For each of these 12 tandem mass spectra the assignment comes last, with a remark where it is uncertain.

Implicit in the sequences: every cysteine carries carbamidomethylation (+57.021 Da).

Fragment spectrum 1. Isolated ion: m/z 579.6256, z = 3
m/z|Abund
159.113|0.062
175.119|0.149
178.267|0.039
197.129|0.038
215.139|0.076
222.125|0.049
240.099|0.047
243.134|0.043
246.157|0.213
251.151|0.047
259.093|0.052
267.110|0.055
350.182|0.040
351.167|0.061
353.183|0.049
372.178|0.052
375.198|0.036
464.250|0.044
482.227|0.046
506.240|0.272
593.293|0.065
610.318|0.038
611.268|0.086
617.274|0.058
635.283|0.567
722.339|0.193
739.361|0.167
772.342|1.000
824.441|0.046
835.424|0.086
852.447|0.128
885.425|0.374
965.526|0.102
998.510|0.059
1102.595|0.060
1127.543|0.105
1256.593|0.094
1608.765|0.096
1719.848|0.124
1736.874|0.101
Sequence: KQE(-18.01)LEEILHEMEAR
ID confidence: favoured
Neutral mass: 1735.855 Da
What each peak is: 175.12 (y1); 215.14 (internal LE-28); 240.10 (internal QE(-18.01)); 243.13 (internal LE); 246.16 (y2); 251.15 (internal LH); 259.09 (internal EE); 267.11 (internal HE); 350.18 (b3-18); 351.17 (b3-17); 353.18 (internal QE(-18.01)L); 372.18 (internal LEE); 375.20 (y3); 464.25 (b4-17); 482.23 (internal QE(-18.01)LE); 506.24 (y4); 593.29 (b5-17); 610.32 (b5); 617.27 (y5-18); 635.28 (y5); 722.34 (b6-17); 739.36 (b6); 772.34 (y6); 835.42 (b7-17); 852.45 (b7); 885.43 (y7); 965.53 (b8); 998.51 (y8); 1102.60 (b9); 1127.54 (y9); 1256.59 (y10); 1608.77 (y13); 1736.87 (parent)

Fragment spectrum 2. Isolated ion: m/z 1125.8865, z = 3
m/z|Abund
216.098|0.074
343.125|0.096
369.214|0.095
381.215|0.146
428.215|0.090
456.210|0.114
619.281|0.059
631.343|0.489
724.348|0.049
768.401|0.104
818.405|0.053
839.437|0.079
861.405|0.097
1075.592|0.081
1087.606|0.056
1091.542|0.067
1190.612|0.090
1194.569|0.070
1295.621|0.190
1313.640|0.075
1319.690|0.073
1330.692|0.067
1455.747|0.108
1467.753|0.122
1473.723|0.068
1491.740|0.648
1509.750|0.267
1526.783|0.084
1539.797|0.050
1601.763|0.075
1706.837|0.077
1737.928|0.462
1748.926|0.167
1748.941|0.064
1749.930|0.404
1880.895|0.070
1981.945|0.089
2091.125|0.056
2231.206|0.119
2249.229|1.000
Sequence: unknown
Neutral mass: 3374.638 Da

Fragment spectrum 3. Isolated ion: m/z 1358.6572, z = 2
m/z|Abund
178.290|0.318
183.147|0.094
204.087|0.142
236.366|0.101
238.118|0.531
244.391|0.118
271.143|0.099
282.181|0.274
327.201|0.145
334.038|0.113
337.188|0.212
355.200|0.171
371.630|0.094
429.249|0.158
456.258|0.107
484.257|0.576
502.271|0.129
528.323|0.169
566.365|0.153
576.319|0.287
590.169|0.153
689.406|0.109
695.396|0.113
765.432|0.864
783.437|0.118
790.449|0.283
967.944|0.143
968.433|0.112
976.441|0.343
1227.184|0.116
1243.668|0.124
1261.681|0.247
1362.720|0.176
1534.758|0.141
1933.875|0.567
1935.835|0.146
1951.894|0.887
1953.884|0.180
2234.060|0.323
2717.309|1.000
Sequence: not identified
Neutral mass: 2715.300 Da

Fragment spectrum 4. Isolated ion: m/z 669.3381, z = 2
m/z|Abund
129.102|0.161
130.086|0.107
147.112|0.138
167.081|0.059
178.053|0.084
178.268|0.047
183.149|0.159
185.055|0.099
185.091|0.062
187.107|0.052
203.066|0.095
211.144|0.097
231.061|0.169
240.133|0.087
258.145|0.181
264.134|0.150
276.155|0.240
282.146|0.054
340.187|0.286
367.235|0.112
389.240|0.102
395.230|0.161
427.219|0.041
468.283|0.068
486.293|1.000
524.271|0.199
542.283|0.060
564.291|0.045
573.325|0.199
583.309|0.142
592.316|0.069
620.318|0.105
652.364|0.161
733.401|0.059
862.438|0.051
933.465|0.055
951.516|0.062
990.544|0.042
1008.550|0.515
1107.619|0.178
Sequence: DDVGKSVHE(-18.01)LEK
ID confidence: uncertain
Could also be: DDVGKS(-18.01)VHELEK [uncertain]
The peaks do not settle the modification site.
Neutral mass: 1336.662 Da
What each peak is, assuming the first: 129.10 (y1-18); 130.09 (y1-17); 147.11 (y1); 203.07 (a2); 231.06 (b2); 258.15 (y2-18); 276.16 (y2); 389.24 (y3); 951.52 (y8); 990.54 (y9-18); 1008.55 (y9); 1107.62 (y10)

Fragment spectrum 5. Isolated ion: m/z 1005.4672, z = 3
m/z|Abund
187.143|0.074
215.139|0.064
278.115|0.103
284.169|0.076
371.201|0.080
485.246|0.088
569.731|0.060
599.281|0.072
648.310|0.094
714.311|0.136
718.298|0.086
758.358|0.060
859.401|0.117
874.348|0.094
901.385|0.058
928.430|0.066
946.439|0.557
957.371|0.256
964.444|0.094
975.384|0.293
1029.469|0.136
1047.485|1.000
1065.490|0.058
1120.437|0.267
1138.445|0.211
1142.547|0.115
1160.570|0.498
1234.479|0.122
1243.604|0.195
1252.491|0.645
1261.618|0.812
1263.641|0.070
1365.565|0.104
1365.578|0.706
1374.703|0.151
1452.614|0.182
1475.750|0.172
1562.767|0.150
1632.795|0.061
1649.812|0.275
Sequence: not identified
Neutral mass: 3013.380 Da

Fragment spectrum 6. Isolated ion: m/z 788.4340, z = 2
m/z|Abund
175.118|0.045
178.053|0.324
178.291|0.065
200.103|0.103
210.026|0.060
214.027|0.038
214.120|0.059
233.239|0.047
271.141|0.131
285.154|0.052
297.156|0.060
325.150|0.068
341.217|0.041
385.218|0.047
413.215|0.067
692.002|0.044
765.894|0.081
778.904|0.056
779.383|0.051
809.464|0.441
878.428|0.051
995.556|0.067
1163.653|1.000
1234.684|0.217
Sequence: AQAAAPASVPAQAPK(+42.01)R
ID confidence: outside chance
Neutral mass: 1574.853 Da
What each peak is: 175.12 (y1); 200.10 (b2); 214.12 (internal AAA); 271.14 (b3); 297.16 (internal PAQ); 325.15 (b4-17); 385.22 (a5); 413.22 (b5); 809.46 (y7); 995.56 (y9); 1163.65 (y11); 1234.68 (y12)

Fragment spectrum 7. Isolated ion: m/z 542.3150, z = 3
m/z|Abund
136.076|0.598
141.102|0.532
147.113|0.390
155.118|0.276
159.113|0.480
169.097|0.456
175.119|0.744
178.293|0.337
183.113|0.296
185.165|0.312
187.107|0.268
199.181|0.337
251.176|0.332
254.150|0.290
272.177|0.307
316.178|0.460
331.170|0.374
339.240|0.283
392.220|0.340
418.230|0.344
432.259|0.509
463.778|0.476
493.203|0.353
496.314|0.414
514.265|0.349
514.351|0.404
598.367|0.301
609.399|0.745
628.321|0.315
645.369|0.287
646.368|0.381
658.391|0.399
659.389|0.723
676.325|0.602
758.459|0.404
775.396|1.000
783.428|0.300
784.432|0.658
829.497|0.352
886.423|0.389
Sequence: (+26.02)-LKEVLLQVEDERK
ID confidence: probable
Backbone bonds with an ion: 6 of 12
Neutral mass: 1623.923 Da
What each peak is: 147.11 (y1); 251.18 (b2-17); 432.26 (y3); 496.31 (b4); 609.40 (b5); 676.33 (y5); 775.40 (y6); 886.42 (y7-17)

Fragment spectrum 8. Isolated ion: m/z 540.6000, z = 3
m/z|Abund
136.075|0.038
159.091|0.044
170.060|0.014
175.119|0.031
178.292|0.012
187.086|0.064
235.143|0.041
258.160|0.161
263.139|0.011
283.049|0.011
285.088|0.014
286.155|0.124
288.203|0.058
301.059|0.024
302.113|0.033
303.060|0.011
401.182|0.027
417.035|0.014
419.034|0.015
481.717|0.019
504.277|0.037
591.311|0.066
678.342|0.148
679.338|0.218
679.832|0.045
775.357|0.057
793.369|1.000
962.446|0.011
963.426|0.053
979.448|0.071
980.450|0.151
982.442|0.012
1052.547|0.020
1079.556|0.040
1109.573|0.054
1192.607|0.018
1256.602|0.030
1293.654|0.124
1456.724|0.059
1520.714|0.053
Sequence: VYTM(+15.99)GPPRE(-18.01)ELSSR
ID confidence: uncertain
Could also be: VYTM(+15.99)GPPREELS(-18.01)SR [outside chance]
The peaks do not settle the modification site.
Neutral mass: 1618.778 Da
What each peak is, assuming the first: 136.08 (immonium Y); 175.12 (y1); 235.14 (a2); 263.14 (b2); 591.31 (y5); 679.83 (b12^2+); 1052.55 (y9); 1109.57 (y10); 1192.61 (y11-64); 1256.60 (y11); 1293.65 (y12-64); 1456.72 (y13-64); 1520.71 (y13)

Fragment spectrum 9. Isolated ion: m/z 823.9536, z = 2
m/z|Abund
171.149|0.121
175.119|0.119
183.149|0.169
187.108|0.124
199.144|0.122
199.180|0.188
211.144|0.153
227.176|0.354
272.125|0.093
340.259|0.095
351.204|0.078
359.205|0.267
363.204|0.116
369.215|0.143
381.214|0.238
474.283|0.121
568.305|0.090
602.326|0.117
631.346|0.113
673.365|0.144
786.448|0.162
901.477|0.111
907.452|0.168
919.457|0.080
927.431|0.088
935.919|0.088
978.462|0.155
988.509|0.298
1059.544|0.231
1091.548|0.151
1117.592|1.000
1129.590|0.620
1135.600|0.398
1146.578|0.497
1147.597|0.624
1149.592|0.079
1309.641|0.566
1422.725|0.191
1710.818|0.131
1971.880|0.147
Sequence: VVSTLPIT(-18.01)HQDWLR
ID confidence: outside chance
Could also be: VVSTLPITHQD(-18.01)WLR [outside chance]
The peaks do not settle the modification site.
Neutral mass: 1645.893 Da
What each peak is, assuming the first: 171.15 (a2); 175.12 (y1); 199.14 (b2); 369.22 (b4-18); 474.28 (y3); 919.46 (y7-18); 1129.59 (y9-18); 1147.60 (y9)

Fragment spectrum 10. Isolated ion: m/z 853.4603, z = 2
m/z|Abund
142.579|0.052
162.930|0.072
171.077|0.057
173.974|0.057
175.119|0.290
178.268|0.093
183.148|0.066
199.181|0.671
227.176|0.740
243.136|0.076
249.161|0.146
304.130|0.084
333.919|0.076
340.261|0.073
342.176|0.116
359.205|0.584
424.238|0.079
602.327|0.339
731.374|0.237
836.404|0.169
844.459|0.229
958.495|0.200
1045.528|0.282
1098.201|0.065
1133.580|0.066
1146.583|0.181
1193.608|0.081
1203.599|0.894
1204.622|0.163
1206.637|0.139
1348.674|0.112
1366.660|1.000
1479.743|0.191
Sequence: LLIYS(+27.99)TSNLASGVPSR
ID confidence: outside chance
Could also be: LLIYSTS(+27.99)NLASGVPSR [outside chance]; LLIYST(+27.99)SNLASGVPSR [outside chance]
The peaks do not settle the modification site.
Neutral mass: 1704.906 Da
What each peak is, assuming the first: 175.12 (y1); 199.18 (a2); 227.18 (b2); 340.26 (b3); 342.18 (y3-17); 359.21 (y3); 602.33 (y6); 731.37 (y14-18^2+); 844.46 (parent-18^2+); 1203.60 (y12); 1366.66 (y13); 1479.74 (y14)

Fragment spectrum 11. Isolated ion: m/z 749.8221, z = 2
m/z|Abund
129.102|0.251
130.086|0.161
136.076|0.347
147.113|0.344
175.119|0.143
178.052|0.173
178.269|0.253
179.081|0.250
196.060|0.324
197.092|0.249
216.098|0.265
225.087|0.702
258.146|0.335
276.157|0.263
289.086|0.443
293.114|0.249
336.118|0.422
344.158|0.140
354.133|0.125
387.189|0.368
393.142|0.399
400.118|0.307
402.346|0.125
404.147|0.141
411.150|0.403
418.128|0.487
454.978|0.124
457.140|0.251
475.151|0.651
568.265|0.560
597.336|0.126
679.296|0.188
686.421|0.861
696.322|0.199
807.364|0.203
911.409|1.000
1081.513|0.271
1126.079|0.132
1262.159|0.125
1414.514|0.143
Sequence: (+27.99)-EMEGLSQQYEEK
ID confidence: probable
Formula: C62H95N15O26S
Backbone bonds with an ion: 8 of 11
Neutral mass: 1497.630 Da
What each peak is: 129.10 (y1-18); 130.09 (y1-17); 136.08 (immonium Y); 147.11 (y1); 216.10 (internal SQ); 258.15 (y2-18); 276.16 (y2); 289.09 (b2); 293.11 (internal YE); 344.16 (internal SQQ); 387.19 (y3-18); 400.12 (b3-18); 418.13 (b3); 457.14 (b4-18); 475.15 (b4); 568.27 (y4); 679.30 (y5-17); 696.32 (y5); 807.36 (y6-17); 911.41 (y7); 1081.51 (y9)

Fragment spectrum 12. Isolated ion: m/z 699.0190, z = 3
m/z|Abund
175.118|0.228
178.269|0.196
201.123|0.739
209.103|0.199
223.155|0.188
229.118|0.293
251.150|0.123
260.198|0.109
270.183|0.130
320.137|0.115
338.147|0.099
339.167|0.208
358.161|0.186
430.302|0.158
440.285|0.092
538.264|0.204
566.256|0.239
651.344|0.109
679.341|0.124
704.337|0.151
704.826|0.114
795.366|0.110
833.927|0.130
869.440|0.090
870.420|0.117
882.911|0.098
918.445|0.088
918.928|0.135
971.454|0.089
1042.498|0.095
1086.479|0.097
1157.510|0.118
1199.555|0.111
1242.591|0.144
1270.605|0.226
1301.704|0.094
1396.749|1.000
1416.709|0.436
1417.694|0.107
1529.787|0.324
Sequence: DLEAHIDTANK(+27.99)NREEAIK
ID confidence: outside chance
Neutral mass: 2094.035 Da
What each peak is: 201.12 (a2); 209.10 (internal AH); 223.16 (internal HI-28); 229.12 (b2); 251.15 (internal HI); 260.20 (y2); 320.14 (internal EAH-18); 338.15 (internal EAH); 358.16 (b3); 538.26 (a5); 566.26 (b5); 651.34 (y11^2+); 679.34 (b6); 833.93 (y14^2+); 869.44 (y15^2+); 882.91 (b15^2+); 1416.71 (y12); 1529.79 (y13)

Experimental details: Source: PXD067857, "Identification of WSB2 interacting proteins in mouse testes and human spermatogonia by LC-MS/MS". Species listed for the study: Homo sapiens and Mus musculus. Anti-WSB2 or IgG immunoprecipitation with Protein A Dynabeads, SDS elution, SDS-PAGE, in-gel reduction, alkylation and trypsin digestion, C18 StageTip cleanup; Orbitrap Fusion Lumos HCD, label-free quantification. Enzymatic digestion was performed using trypsin. What were the spectra measured on? Orbitrap Fusion Lumos. Fragment peaks have been charge-reduced to 1+ wherever their charge could be determined.